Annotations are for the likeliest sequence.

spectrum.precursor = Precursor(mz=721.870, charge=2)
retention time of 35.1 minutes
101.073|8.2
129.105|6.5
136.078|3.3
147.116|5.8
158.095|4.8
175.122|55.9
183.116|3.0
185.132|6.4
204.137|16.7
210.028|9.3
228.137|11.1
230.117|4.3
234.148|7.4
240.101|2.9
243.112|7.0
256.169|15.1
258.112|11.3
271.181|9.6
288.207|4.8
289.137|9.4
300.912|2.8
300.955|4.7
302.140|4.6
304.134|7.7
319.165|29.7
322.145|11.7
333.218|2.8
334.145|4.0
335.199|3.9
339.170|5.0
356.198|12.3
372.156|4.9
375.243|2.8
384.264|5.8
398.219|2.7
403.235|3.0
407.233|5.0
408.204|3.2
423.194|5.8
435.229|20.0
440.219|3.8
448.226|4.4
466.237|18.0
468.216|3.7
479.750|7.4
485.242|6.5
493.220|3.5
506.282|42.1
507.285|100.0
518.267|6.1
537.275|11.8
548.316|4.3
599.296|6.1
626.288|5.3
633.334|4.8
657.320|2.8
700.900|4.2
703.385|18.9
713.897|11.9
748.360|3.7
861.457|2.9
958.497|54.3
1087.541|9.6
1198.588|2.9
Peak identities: 147.116 y1, 234.148 y2, 333.218 y3, 633.334 y6, 748.360 y7, 958.497 y9, 479.750 y9++, 1087.541 y10, 228.137 b2, 356.198 b3, 485.242 b4, 129.105 y1-H2O, 599.296 y11-H2O++, 339.170 b3-NH3, 468.216 b4-NH3, 101.073 imm Q
Ranking:
1. LNQEPLDNADVSK (confidence 99%)
Mods: none
Monoisotopic mass: 1441.7049 Da
Intensity explained: 23%
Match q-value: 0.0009
Protein: Uncharacterized protein (CNY62_01320, A0A1D2LTS1)
Residues: 256-268
Taxon: Brochothrix thermosphacta
Order taken from the database: L1-N2, P5-L6, N8-D10

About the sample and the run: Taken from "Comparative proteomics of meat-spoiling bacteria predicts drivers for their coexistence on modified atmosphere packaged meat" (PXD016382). Conditions of this sample: material: bacterial cells; medium: meat simulation medium; time: exponential growth phase. The protease used was trypsin. MS2 spectra: HCD, acquired on Q Exactive HF-X.